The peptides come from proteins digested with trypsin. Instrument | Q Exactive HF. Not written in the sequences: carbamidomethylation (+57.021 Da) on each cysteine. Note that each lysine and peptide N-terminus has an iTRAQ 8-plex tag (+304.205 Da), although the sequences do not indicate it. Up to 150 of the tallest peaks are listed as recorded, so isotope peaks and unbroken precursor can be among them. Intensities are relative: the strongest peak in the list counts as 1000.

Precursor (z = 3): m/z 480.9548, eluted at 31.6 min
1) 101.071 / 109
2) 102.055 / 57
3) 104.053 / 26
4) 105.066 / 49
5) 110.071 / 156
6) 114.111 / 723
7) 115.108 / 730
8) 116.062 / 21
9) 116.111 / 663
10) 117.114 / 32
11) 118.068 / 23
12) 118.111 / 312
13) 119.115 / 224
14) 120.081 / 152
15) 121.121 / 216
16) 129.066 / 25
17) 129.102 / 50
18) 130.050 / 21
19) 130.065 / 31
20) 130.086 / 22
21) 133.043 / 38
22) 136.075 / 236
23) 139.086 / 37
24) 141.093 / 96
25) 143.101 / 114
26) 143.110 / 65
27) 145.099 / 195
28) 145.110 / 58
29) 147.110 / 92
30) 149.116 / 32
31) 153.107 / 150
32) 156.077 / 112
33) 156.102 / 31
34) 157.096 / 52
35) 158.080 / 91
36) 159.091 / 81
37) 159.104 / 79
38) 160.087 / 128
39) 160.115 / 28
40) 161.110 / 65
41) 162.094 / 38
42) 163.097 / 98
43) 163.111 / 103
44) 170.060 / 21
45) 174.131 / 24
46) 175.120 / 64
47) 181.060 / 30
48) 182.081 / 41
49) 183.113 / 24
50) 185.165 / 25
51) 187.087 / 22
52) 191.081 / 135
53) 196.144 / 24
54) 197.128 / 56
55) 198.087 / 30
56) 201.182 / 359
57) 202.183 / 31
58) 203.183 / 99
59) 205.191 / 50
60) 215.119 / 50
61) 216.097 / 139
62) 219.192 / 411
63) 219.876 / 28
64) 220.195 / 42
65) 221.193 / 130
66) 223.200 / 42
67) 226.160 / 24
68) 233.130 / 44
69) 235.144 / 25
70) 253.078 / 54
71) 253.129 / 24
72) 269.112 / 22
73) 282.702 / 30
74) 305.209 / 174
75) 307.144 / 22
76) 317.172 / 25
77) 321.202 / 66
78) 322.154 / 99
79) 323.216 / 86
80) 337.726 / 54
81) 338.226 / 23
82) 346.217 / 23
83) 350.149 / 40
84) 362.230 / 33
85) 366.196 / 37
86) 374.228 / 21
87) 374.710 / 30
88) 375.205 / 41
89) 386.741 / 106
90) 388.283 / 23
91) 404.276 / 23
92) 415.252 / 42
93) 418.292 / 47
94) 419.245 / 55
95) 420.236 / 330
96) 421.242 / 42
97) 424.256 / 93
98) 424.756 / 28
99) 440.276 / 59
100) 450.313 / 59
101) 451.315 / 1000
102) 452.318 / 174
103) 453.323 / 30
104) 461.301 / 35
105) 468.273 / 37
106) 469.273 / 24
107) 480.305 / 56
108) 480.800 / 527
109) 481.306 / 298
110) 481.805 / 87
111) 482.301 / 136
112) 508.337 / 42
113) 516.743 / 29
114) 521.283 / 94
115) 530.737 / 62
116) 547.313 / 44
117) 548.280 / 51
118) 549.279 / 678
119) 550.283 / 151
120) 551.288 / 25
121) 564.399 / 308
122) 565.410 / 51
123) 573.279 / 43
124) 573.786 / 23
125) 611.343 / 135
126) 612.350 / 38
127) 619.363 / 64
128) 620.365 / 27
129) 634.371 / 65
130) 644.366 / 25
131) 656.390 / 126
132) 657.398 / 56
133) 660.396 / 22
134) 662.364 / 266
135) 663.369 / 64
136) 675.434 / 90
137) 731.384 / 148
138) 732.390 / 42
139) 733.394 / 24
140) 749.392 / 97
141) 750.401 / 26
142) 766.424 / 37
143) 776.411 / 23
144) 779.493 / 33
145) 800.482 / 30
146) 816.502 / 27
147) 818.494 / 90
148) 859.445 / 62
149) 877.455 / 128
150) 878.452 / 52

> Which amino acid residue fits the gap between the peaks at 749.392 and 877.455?
A residue mass of 128.059, that of glutamine (Q), matches the observed gap of 128.063.

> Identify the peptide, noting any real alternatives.
DELSQIK
Conf.: high, 99%
Alternative assignments: none close

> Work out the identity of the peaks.
101.071 → Q immonium
102.055 → E immonium
114.111 → reporter ion
115.108 → reporter ion
116.111 → reporter ion
117.114 → reporter ion
118.111 → reporter ion
119.115 → reporter ion
121.121 → reporter ion
226.160 → y1 2+
282.702 → y2 2+
305.209 → tag ion
420.236 → b1
421.242 → b1 13C
451.315 → y1
452.318 → y1 13C
453.323 → y1 13C2
521.283 → a2
549.279 → b2
550.283 → b2 13C
551.288 → b2 13C2
564.399 → y2
634.371 → a3
662.364 → b3
663.369 → b3 13C
675.434 → y3-NH3
731.384 → b4-H2O
732.390 → b4-H2O 13C
733.394 → b4-H2O 13C2
749.392 → b4
750.401 → b4 13C
779.493 → y4
859.445 → b5-H2O
877.455 → b5
878.452 → b5 13C

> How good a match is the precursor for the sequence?
Computed m/z 480.9554, giving -1.3 ppm error.

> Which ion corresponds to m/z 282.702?
The peak at m/z 282.702 is the ion y2 2+, which here means the last 2 residues (IK), charge 2+.

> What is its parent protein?
Dystonin (C7M84_001424, A0A423TTR8), residues 2814 to 2820.

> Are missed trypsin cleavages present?
No, none.